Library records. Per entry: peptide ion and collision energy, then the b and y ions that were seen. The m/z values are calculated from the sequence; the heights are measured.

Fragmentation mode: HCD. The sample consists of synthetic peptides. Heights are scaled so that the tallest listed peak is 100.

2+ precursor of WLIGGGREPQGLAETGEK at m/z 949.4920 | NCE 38
147.113:62 [y1] 276.155:18 [y2] 300.171:100 [b2] 333.177:69 [y3] 413.255:10 [b3] 434.225:94 [y4]
563.267:22 [y5] 634.304:25 [y6] 740.420:23 [b7] 743.368:19 [y15^2] 799.910:22 [y16^2] 804.410:24 [y8]
869.463:25 [b8] 1029.521:24 [y10] 1151.596:7 [b11] 1264.680:6 [b12] 1335.717:10 [b13] 1464.759:10 [b14]
1485.729:24 [y15] 1598.813:18 [y16]

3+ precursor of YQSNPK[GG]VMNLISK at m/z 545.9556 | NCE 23
147.113:9 [y1] 234.145:14 [y2] 292.129:44 [b2] 347.229:5 [y3] 353.202:2 [y6^2] 379.161:5 [b3]
402.736:2 [y7^2] 416.701:27 [b6^2] 460.313:4 [y4] 466.235:16 [b7^2] 493.204:29 [b4] 523.805:4 [y8^2]
531.755:2 [b8^2] 572.331:100 [y9^2] 574.356:20 [y5] 590.257:5 [b5] 629.353:7 [y10^2] 645.319:4 [b10^2]
672.869:96 [y11^2] 705.396:63 [y6] 736.898:17 [y12^2] 804.465:70 [y7] 832.395:7 [b6] 1143.655:3 [y9]

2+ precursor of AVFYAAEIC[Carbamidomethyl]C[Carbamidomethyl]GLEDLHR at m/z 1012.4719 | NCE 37
171.113:44 [b2] 175.119:51 [y1] 312.178:19 [y2] 318.181:61 [b3] 425.262:70 [y3] 481.245:14 [b4]
540.289:28 [y4] 552.282:12 [b5] 580.253:3 [y9^2] 623.319:8 [b6] 669.331:15 [y5] 782.416:4 [y6]
839.437:32 [y7] 999.468:36 [y8] 1159.498:100 [y9] 1272.582:58 [y10] 1401.625:52 [y11] 1472.662:49 [y12]
1543.699:32 [y13] 1706.762:7 [y14]

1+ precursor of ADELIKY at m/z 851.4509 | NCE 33
187.071:28 [b2] 310.176:47 [y2] 316.114:100 [b3] 423.260:9 [y3] 429.198:73 [b4] 536.344:2 [y4]
542.282:11 [b5] 665.387:2 [y5] 670.377:2 [b6]

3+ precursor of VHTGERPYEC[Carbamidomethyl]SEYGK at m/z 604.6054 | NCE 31
147.113:8 [y1] 204.134:16 [y2] 237.135:53 [b2] 338.182:5 [b3] 367.198:16 [y3] 496.240:1 [y4]
583.272:2 [y5] 644.785:3 [y10^2] 658.788:1 [b11^2] 709.306:2 [y11^2] 723.309:4 [b12^2] 737.817:23 [y12^2]
743.303:3 [y6] 788.341:100 [y13^2] 856.870:4 [y14^2] 872.345:1 [y7] 1132.462:3 [y9]